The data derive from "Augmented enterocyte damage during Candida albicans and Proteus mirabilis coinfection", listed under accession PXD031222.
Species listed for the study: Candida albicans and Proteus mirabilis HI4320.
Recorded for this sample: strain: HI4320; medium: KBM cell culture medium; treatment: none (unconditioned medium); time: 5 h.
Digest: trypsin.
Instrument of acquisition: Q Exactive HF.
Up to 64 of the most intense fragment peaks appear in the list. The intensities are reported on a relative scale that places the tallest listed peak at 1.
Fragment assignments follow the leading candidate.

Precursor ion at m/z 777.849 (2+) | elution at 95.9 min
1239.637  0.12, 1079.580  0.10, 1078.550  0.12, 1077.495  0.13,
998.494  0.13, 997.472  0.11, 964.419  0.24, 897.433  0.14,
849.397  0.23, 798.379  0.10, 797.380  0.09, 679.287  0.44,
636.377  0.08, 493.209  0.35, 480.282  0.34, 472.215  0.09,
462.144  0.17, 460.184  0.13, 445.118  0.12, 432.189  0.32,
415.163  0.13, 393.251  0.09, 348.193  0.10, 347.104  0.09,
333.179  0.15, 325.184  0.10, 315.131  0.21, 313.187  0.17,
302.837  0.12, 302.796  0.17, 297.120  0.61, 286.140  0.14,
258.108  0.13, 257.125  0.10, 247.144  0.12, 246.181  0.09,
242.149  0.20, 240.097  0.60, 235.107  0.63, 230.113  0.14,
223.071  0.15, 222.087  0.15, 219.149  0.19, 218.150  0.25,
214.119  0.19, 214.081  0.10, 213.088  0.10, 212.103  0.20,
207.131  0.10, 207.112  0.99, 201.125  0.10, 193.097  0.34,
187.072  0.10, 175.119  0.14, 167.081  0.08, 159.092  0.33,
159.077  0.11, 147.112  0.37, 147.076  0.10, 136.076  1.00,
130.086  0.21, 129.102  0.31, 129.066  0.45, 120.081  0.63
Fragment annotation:
- 147.112: y1
- 218.150: y2
- 333.179: y3
- 493.209: y4
- 679.287: y5
- 849.397: y7
- 964.419: y8
- 1077.495: y9
- 258.108: b2
- 315.131: b3
- 129.102: y1-18
- 130.086: y1-17
- 201.125: y2-17
- 240.097: b2-18
- 297.120: b3-18
- 460.184: b4-18
- 230.113: a2
- 286.140: internal IDG
- 347.104: internal C[+57.0215]DA
- 462.144: internal WC[+57.0215]D
- 136.076: imm(Y)
- 159.092: imm(W)
ID: EQGYIDGIWC[+57.0215]DAK [0.99]
Modified residues: carbamidomethylation on C10
Calculated mass: 1553.6820 Da
Explained intensity: 44%
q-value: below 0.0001
Species: Proteus mirabilis
Neutral mass: 1553.683 Da
Order not shown by the fragments: E1-Q2, G7-I8